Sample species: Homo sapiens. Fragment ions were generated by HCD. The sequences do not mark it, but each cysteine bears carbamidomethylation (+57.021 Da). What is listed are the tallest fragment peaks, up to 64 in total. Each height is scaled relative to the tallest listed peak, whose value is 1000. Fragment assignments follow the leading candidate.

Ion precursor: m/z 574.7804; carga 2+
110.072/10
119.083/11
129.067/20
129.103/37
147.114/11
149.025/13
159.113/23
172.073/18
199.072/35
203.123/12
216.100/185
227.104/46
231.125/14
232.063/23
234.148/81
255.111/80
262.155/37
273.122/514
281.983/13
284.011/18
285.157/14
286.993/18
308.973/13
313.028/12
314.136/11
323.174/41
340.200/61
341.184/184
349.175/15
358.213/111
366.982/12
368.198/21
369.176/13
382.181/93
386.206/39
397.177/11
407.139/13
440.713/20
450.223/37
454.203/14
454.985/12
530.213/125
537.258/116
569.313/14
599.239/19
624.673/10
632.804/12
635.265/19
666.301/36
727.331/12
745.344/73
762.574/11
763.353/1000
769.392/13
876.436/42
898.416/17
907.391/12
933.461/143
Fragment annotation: 129.103 -> y1-H2O | 147.114 -> y1 | 172.073 -> int. NG | 199.072 -> b2-NH3 | 216.100 -> b2 | 227.104 -> int. PE | 234.148 -> y2 | 255.111 -> b3-H2O | 273.122 -> b3 | 285.157 -> int. NGL | 314.136 -> int. PES | 349.175 -> y3 | 358.213 -> a4 | 368.198 -> b4-H2O | 369.176 -> b4-NH3 | 382.181 -> y7++ | 386.206 -> b4 | 450.223 -> y4 | 530.213 -> int. PESTD | 537.258 -> y5 | 666.301 -> y6 | 745.344 -> y7-H2O | 763.353 -> y7 | 876.436 -> y8 | 933.461 -> y9
Peptide: TNGLPESTDSK
Match probability: 0.99
Molecular formula: C46H77N13O21; Matched intensity: 80%; Protein match: Serine/threonine-protein phosphatase 4 regulatory subunit 2 (PPP4R2, Q9NY27); Residues: 190-200; Taxon: Homo sapiens